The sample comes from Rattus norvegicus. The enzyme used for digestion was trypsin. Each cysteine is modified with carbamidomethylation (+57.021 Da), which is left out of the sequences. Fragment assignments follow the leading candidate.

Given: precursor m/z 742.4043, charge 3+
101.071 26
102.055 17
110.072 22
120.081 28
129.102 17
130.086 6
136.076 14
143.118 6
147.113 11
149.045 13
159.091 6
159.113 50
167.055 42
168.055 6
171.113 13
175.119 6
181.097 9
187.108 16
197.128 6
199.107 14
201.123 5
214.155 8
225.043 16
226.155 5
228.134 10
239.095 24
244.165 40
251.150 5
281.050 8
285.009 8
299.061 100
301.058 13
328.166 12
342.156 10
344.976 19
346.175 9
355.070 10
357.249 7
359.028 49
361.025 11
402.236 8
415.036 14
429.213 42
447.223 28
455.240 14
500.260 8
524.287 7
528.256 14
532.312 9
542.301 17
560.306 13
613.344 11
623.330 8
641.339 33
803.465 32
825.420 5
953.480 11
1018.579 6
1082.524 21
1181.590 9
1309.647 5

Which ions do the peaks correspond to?
147.113 = y1, 244.165 = y2, 357.249 = y3, 803.465 = y7, 402.236 = y7^2+, 187.108 = b2, 528.256 = b5, 641.339 = b6, 825.420 = b8, 953.480 = b9, 1082.524 = b10, 1181.590 = b11, 1309.647 = b12, 129.102 = y1-18, 130.086 = y1-17, 226.155 = y2-18, 623.330 = b6-18, 159.113 = a2, 500.260 = a5, 613.344 = a6, 328.166 = internal PTF-18, 342.156 = internal GFH, 346.175 = internal PTF, 447.223 = internal PTFT, 455.240 = internal GFHL, 560.306 = internal PTFTI, 101.071 = Q immonium, 102.055 = E immonium, 110.072 = H immonium, 120.081 = F immonium

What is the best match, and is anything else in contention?
SVGFHLPSQEVQIPTFTIPK
Reliability: 99%
Competing matches: n/a

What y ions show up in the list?
y1, y2, y3 and y7.

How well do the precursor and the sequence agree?
The calculated m/z comes out at 742.4037, for an error of +0.8 ppm.

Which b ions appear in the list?
b2, b5, b6, b8, b9, b10, b11 and b12.

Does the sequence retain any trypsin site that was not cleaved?
No site was missed.